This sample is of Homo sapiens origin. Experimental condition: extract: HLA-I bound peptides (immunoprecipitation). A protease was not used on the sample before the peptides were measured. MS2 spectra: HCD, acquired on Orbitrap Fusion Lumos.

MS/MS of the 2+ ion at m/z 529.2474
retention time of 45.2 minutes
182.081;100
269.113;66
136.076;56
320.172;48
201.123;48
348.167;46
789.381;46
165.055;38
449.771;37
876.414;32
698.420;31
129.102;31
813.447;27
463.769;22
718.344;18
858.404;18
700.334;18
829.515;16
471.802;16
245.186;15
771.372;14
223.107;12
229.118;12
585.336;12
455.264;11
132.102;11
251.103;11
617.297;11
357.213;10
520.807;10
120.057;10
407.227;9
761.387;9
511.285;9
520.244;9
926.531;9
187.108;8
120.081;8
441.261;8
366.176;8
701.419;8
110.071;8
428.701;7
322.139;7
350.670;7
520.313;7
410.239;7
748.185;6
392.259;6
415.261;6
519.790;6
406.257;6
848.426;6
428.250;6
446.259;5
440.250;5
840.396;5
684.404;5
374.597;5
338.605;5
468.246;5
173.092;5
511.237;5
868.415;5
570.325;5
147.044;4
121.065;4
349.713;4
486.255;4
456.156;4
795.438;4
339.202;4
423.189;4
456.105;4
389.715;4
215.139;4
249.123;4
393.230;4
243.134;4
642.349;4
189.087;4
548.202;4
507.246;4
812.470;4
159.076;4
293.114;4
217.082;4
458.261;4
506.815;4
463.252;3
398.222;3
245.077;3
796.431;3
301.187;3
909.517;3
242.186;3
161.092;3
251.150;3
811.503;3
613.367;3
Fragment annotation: 182.081 [y1], 269.113 [y2], 242.186 [b2], 357.213 [b3], 486.255 [b4], 617.297 [b5], 718.344 [b6], 789.381 [b7], 876.414 [b8], 251.103 [y2-H2O], 322.139 [y3-H2O], 423.189 [y4-H2O], 339.202 [b3-H2O], 468.246 [b4-H2O], 700.334 [b6-H2O], 350.670 [b6-H2O++], 771.372 [b7-H2O], 858.404 [b8-H2O], 458.261 [a4], 761.387 [a7], 520.244 [precursor-H2O++], 136.076 [immonium Y]
Interpretation: KLDEMTASY
Estimated confidence: 99%
Mods: none | Elemental formula: C45H72N10O17S | Theoretical neutral mass: 1056.4798 Da | Error: +0.5 ppm | Explained intensity: 38% | Protein match: IQ motif and SEC7 domain-containing protein 1 (IQSEC1, Q6DN90) | Residues: 292-300 | Organism: Homo sapiens | Measured neutral mass: 1056.480 Da | Residues whose order the peaks leave open: K1-L2
Another precursor seems to contribute: DIKKQAEIL/2 at m/z 529.32, with 132.102 [y1], 229.118 [b2], 245.186 [y2], 613.367 [b5], 684.404 [b6], 701.419 [y6], 813.447 [b7], 829.515 [y7], 926.531 [b8]